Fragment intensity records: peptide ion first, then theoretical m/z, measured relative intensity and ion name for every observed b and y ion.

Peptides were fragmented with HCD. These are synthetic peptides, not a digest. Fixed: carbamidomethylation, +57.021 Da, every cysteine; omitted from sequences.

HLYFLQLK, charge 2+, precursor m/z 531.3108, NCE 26
147.113 <0.13> y1
251.150 <0.75> b2
260.197 <0.14> y2
337.687 <0.03> b5++
388.255 <0.05> y3
401.716 <0.04> b6++
414.214 <0.08> b3
501.340 <0.05> y4
561.282 <0.09> b4
648.408 <0.13> y5
674.366 <0.11> b5
802.425 <0.24> b6
811.471 <1.00> y6
915.509 <0.09> b7
924.555 <0.38> y7

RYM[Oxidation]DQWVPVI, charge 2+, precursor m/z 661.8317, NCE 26
132.102 <0.03> y1
231.170 <0.05> y2
328.223 <0.54> y3
448.690 <0.04> b6++
498.224 <0.03> b7++
546.750 <0.07> b8++
710.293 <0.08> b5
896.372 <0.15> b6
995.440 <1.00> b7
1191.562 <0.04> b9

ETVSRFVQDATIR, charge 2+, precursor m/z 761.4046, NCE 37
175.119 <0.62> y1
231.098 <0.16> b2
288.203 <0.08> y2
389.251 <0.03> y3
460.288 <1.00> y4
531.764 <0.02> b9++
573.299 <0.10> b5
575.315 <0.13> y5
596.825 <0.07> y10++
696.883 <0.27> y12++
703.373 <0.22> y6
720.367 <0.03> b6
802.442 <0.27> y7
819.436 <0.09> b7
947.495 <0.08> b8
949.510 <0.40> y8
1062.521 <0.71> b9
1133.559 <0.13> b10
1234.606 <0.13> b11
1347.690 <0.03> b12

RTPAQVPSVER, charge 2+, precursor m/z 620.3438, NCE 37
175.119 <1.00> y1
258.156 <0.17> b2
277.656 <0.05> b5++
294.161 <0.02> y5++
304.162 <0.04> y2
327.190 <0.04> b6++
375.716 <0.01> b7++
403.230 <0.02> y3
426.246 <0.05> b4
490.262 <0.03> y4
491.769 <0.05> y9++
533.288 <0.02> b10++
542.293 <0.02> y10++
554.305 <0.25> b5
587.315 <0.45> y5
653.373 <0.42> b6
686.383 <0.12> y6
814.442 <0.12> y7
837.458 <0.14> b8
885.479 <0.11> y8
936.526 <0.10> b9
982.532 <0.82> y9
1065.569 <0.31> b10
1083.579 <0.37> y10

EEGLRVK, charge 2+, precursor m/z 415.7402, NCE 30
147.113 <0.29> y1
246.181 <0.06> y2
259.092 <0.11> b2
286.698 <0.30> y5++
351.219 <0.08> y6++
402.282 <0.23> y3
515.366 <0.09> y4
572.388 <1.00> y5
585.299 <0.03> b5
684.367 <0.12> b6
701.430 <0.09> y6

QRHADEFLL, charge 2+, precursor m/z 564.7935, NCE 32
132.102 <0.11> y1
245.186 <0.22> y2
247.135 <0.01> b4++
285.167 <0.07> b2
304.649 <0.27> b5++
369.170 <1.00> b6++
422.226 <0.05> b3
442.704 <0.78> b7++
493.263 <0.08> b4
499.246 <0.10> b8++
608.290 <0.30> b5
737.333 <0.88> b6
844.420 <0.01> y7
884.401 <0.92> b7
997.485 <0.12> b8
1000.521 <0.01> y8

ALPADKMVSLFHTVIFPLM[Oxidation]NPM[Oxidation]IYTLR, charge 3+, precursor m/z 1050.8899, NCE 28
175.119 <0.28> y1
185.128 <0.18> b2
282.181 <0.10> b3
288.203 <0.11> y2
389.251 <0.11> y3
455.247 <0.13> y7++
552.314 <0.14> y4
642.328 <0.24> y10++
655.850 <0.30> b12++
690.854 <0.50> y11++
706.374 <0.68> b13++
727.381 <0.12> b7
755.908 <0.45> b14++
764.389 <0.31> y12++
812.433 <0.52> y6
812.450 <0.52> b15++
885.984 <0.20> b16++
909.486 <0.31> y7
913.481 <0.14> b9
989.518 <0.24> y16++
1023.529 <0.30> y8
1026.565 <0.15> b10
1170.565 <0.12> y9
1173.634 <0.23> b11
1283.649 <0.14> y10
1310.693 <0.08> b12
1380.701 <1.00> y11
1381.710 <0.91> b24++
1399.726 <0.11> y23++
1411.740 <0.07> b13
1527.770 <0.39> y12
1623.893 <0.11> b15
1640.854 <0.11> y13

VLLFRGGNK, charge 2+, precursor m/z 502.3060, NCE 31
147.113 <0.14> y1
213.160 <0.37> b2
261.156 <0.02> y2
326.244 <0.03> b3
339.688 <0.01> y6++
396.230 <0.23> y7++
452.772 <0.40> y8++
531.300 <0.06> y5
629.413 <0.01> b5
678.368 <0.35> y6
743.456 <0.02> b7
791.452 <1.00> y7
857.499 <0.10> b8
904.536 <0.24> y8

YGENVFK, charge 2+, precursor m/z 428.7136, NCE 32
147.113 <0.42> y1
221.092 <0.11> b2
254.150 <0.02> y4++
294.181 <0.38> y2
350.135 <0.03> b3
393.250 <0.07> y3
464.178 <0.04> b4
507.293 <0.14> y4
563.246 <0.03> b5
636.335 <0.17> y5
693.357 <1.00> y6

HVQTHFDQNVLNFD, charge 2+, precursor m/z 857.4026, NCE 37
237.135 <0.39> b2
281.113 <0.16> y2
365.193 <0.10> b3
433.201 <0.40> b7++
466.241 <0.11> b4
497.230 <0.59> b8++
554.252 <1.00> b9++
603.300 <0.21> b5
603.786 <0.16> b10++
750.368 <0.13> b6
865.395 <0.25> b7
993.454 <0.08> b8
1107.497 <0.17> b9
1206.565 <0.07> b10
1319.649 <0.03> b11

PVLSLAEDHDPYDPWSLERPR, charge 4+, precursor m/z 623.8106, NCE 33
175.119 <0.04> y1
197.128 <0.40> b2
214.640 <0.04> y3++
272.172 <0.04> y2
310.213 <0.07> b3
315.175 <0.01> y7+++
335.703 <0.01> y5++
397.245 <0.03> b4
428.273 <0.02> y3
472.259 <0.02> y7++
472.574 <0.02> y11+++
481.751 <0.01> b9++
510.329 <0.01> b5
520.785 <1.00> y8++
539.264 <0.05> b10++
556.602 <0.04> y13+++
578.299 <0.02> y9++
581.366 <0.01> b6
587.791 <0.01> b11++
594.945 <0.03> y14+++
637.959 <0.02> y15+++
659.831 <0.02> y10++
661.638 <0.08> y16+++
670.399 <0.01> y5
699.333 <0.07> y17+++
708.357 <0.38> y11++
726.836 <0.01> b13++
728.343 <0.15> y18+++
757.432 <0.02> y6
765.870 <0.06> y12++
766.038 <0.24> y19+++
799.061 <0.04> y20+++
825.435 <0.01> b8
834.400 <0.05> y13++
891.913 <0.03> y14++
943.511 <0.01> y7
956.435 <0.03> y15++
991.953 <0.04> y16++
1040.564 <0.05> y8
1048.495 <0.01> y17++
1092.011 <0.02> y18++
1415.707 <0.01> y11

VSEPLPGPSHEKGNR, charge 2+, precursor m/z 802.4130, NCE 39
175.119 <0.15> y1
187.108 <0.10> b2
346.183 <0.10> y3
413.203 <0.05> b4
462.736 <0.19> y8++
474.278 <0.20> y4
491.247 <0.30> y9++
539.773 <0.74> y10++
603.321 <0.13> y5
740.380 <0.12> y6
827.412 <0.10> y7
924.465 <0.17> y8
981.486 <0.27> y9
1078.539 <1.00> y10
1288.676 <0.16> y12

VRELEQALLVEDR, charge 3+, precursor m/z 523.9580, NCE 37
175.119 <0.45> y1
193.113 <0.01> b3++
249.655 <0.01> b4++
256.177 <0.04> b2
259.632 <0.02> y4++
290.146 <0.38> y2
314.177 <0.08> b5++
316.174 <0.01> y5++
372.716 <0.01> y6++
378.206 <0.12> b6++
385.219 <0.07> b3
413.725 <0.09> b7++
419.188 <0.40> y3
498.303 <0.18> b4
518.257 <0.92> y4
627.346 <0.43> b5
631.341 <1.00> y5
698.378 <0.02> b12++
735.899 <0.01> y12++
744.425 <0.28> y6
755.405 <0.40> b6
815.462 <0.12> y7
826.442 <0.56> b7
939.526 <0.17> b8
943.521 <0.01> y8
1052.610 <0.03> b9